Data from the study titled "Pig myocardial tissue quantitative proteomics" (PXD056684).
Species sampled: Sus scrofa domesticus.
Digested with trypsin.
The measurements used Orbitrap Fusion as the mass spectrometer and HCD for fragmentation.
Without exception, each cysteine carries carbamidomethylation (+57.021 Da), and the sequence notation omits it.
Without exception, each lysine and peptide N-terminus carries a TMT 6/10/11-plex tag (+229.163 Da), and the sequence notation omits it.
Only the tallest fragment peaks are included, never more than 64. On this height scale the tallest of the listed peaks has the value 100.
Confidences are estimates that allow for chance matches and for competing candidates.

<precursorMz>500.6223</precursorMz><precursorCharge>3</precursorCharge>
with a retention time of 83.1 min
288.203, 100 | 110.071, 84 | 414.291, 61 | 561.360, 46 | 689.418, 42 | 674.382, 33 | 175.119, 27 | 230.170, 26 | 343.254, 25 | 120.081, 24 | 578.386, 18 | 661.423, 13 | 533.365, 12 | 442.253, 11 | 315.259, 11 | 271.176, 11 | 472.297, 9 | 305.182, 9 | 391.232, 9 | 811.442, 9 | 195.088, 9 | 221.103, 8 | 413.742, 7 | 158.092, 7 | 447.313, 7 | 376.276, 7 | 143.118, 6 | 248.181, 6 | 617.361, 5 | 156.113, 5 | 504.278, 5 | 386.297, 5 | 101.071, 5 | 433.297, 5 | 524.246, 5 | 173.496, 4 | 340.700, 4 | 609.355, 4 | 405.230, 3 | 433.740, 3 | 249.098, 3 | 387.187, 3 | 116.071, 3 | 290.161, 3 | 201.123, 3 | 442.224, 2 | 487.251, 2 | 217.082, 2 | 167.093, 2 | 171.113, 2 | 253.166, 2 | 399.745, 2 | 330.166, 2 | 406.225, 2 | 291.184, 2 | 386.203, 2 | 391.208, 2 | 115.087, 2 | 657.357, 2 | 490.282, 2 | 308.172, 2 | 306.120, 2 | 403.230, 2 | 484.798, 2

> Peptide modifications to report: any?
The answer is no.

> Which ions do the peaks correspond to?
m/z 175.12: y1 +R
m/z 288.20: y2 +L
m/z 403.23: y3 +D
m/z 504.28: y4 +T
m/z 617.36: y5 +I
m/z 674.38: y6 +G
m/z 811.44: y7 +H
m/z 406.23: y7^2+
m/z 343.25: b1 +I
m/z 414.29: b2 +A
m/z 561.36: b3 +F
m/z 689.42: b4 +Q
m/z 413.74: b5^2+ +H
m/z 442.25: b6^2+ +G
m/z 158.09: y1-NH3
m/z 271.18: y2-NH3
m/z 386.20: y3-NH3
m/z 487.25: y4-NH3
m/z 657.36: y6-NH3
m/z 405.23: b5-NH3^2+
m/z 433.74: b6-NH3^2+
m/z 490.28: b7-NH3^2+
m/z 315.26: a1
m/z 386.30: a2
m/z 533.37: a3
m/z 661.42: a4
m/z 143.12: int GI-CO
m/z 167.09: int HG-CO
m/z 171.11: int GI
m/z 195.09: int HG
m/z 217.08: int TD
m/z 308.17: int HGI
m/z 330.17: int ITD
m/z 387.19: int GITD
m/z 101.07: imm(Q)
m/z 110.07: imm(H)
m/z 120.08: imm(F)
m/z 230.17: tag ion

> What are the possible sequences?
{"IAFQHGITDLR": "99%"}

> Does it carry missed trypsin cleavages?
No.